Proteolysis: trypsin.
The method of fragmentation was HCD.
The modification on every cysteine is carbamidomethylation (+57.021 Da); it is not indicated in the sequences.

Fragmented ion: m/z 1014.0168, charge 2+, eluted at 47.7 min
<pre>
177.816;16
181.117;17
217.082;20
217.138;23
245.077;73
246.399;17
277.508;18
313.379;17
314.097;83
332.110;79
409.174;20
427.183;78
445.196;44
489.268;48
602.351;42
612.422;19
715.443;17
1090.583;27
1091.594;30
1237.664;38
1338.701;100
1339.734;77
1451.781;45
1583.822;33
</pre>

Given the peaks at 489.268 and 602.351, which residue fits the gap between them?
Observed 113.083, residue mass 113.084, matched to leucine or isoleucine (L/I).

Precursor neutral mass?
Multiplying (m/z − 1.00728) by 2 gives a neutral mass of 2026.019 Da.

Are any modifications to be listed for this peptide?
Modifications to report: none.

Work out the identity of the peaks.
489.268: y4 | 602.351: y5 | 715.443: y6 | 1090.583: y9 | 1237.664: y10 | 1338.701: y11 | 1451.781: y12 | 245.077: b2 | 332.110: b3 | 445.196: b4 | 314.097: b3-H2O | 427.183: b4-H2O | 217.082: a2 | 1091.594: y9 M+1

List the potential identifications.
DESLMITFNNFLLNEVK
Assignment confidence: 99%

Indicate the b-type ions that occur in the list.
b2, b3 and b4.

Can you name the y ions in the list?
y4, y5, y6, y9, y10, y11 and y12.

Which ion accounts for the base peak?
The peak at m/z 1338.701 is the ion y11, which here means the last 11 residues (TFNNFLLNEVK), charge 1+.